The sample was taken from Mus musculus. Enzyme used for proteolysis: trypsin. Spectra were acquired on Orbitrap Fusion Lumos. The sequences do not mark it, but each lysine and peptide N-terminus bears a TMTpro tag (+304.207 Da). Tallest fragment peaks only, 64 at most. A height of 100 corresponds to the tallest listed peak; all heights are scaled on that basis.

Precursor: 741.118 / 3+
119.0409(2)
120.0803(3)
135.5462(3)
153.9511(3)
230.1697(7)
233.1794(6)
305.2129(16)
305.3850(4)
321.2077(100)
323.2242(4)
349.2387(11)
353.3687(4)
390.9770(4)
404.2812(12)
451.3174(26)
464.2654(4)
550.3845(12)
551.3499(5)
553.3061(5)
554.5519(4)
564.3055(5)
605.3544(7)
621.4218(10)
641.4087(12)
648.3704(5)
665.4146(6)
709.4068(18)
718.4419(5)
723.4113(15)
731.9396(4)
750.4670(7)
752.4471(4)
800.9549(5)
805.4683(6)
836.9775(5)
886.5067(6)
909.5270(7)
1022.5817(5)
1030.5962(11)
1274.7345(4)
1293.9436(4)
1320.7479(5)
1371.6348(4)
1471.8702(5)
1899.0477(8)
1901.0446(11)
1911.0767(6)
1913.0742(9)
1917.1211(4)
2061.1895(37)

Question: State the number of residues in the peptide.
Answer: Residue count: 12.

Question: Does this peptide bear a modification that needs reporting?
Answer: Nope.

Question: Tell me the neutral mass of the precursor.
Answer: Result 2220.332 Da; calc: (m/z − 1.00728) × 3.

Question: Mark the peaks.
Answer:
y1 +K: 451.3174
y2 +V: 550.3845
y3 +A: 621.4218
y4 +E: 750.4670
y6(2+) +FK: 665.4146
y8(2+) +SS: 752.4471
y11(2+) +NSL: 909.5270
b1 +V: 404.2812
b3 +NS: 605.3544
b4 +L: 718.4419
b5 +S: 805.4683
b8 +SFK: 1471.8702
b9(2+) +E: 800.9549
imm(F): 120.0803
tag ion: 305.2129

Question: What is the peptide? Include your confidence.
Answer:
#1 VNSLSSFKEAVK | 0.99